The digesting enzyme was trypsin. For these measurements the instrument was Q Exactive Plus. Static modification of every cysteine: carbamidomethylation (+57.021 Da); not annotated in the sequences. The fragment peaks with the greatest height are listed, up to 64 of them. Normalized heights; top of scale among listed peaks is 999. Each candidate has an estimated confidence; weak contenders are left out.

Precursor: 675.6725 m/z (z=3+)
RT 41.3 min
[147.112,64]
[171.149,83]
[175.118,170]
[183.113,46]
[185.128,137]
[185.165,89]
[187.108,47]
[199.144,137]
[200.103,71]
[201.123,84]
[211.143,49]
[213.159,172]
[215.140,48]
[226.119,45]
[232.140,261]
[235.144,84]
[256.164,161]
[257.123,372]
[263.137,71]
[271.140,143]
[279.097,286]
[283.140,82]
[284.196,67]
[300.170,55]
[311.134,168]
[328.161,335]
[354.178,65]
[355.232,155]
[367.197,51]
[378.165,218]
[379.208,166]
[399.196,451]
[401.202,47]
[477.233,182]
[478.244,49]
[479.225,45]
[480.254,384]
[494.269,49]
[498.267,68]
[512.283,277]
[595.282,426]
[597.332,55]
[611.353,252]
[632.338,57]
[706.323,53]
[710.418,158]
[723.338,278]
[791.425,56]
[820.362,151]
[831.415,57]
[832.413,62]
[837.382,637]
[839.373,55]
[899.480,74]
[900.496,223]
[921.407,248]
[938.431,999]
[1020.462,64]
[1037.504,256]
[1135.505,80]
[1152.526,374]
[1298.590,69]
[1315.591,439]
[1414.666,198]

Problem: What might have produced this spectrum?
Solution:
* GAQAAIVVYDVTNQDTFGR (very high, 99%)

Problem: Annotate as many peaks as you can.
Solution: int(VV-CO) = 171.149 | y1 = 175.118 | int(VT-H2O) = 183.113 | int(AI) = 185.128 | int(IV-CO) = 185.165 | int(VV) = 199.144 | int(AQ) = 200.103 | int(VT) = 201.123 | int(IV) = 213.159 | y2 = 232.140 | int(VY-CO) = 235.144 | int(AAI) = 256.164 | b3 = 257.123 | int(VY) = 263.137 | int(AQA) = 271.140 | int(YD) = 279.097 | int(AIV) = 284.196 | b4-NH3 = 311.134 | b4 = 328.161 | int(AAIV) = 355.232 | int(VYD) = 378.165 | y3 = 379.208 | b5 = 399.196 | int(VVYD) = 477.233 | y4 = 480.254 | b6-H2O = 494.269 | b6 = 512.283 | y5 = 595.282 | b7 = 611.353 | b8 = 710.418 | y6 = 723.338 | y7-NH3 = 820.362 | y7 = 837.382 | y8-NH3 = 921.407 | y8 = 938.431 | y9-NH3 = 1020.462 | y9 = 1037.504 | y10-NH3 = 1135.505 | y10 = 1152.526 | y11 = 1315.591 | y12 = 1414.666